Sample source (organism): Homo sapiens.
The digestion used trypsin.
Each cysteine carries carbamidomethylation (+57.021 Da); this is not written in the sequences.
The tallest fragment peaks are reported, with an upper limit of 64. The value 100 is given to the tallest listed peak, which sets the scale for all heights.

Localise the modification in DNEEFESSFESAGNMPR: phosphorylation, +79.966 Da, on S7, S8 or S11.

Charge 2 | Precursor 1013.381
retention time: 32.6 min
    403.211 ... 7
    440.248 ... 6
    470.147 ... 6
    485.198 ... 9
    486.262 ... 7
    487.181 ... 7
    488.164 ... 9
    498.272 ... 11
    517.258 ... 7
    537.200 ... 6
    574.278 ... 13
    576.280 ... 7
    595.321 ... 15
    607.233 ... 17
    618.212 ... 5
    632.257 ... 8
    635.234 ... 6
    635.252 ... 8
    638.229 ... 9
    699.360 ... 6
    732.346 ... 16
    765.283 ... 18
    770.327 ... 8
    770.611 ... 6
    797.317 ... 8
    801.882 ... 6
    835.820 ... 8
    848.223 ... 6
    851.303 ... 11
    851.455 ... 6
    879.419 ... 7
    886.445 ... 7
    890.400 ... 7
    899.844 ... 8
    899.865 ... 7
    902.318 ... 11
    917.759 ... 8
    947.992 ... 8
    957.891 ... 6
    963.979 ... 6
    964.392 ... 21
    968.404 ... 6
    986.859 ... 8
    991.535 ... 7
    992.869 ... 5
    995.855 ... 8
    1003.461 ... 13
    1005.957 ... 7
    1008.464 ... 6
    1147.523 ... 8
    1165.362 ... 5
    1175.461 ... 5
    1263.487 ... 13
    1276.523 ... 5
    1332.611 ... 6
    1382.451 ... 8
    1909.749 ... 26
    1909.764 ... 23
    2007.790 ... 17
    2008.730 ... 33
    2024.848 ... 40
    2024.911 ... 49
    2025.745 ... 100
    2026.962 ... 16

With the modification at S8, the peptide reads DNEEFESS(+79.97)FESAGNMPR. The assignment to S8 agrees with b7 at 851.303 and y10 at 1175.461, while the assignment to S7 does not. Agreement with y7 at 732.346, y9 at 1008.464 and b9 at 1165.362 is found for S8 but not for S11.

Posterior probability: 0.95
Peak identities: [(403.21, "y3"), (517.26, "y4"), (574.28, "y5"), (732.35, "y7"), (1008.46, "y9"), (1175.46, "y10"), (488.16, "b4"), (635.23, "b5"), (851.30, "b7"), (1165.36, "b9"), (470.15, "b4-H2O"), (618.21, "b5-NH3"), (964.39, "prec-H3PO4(2+)"), (2025.75, "prec")]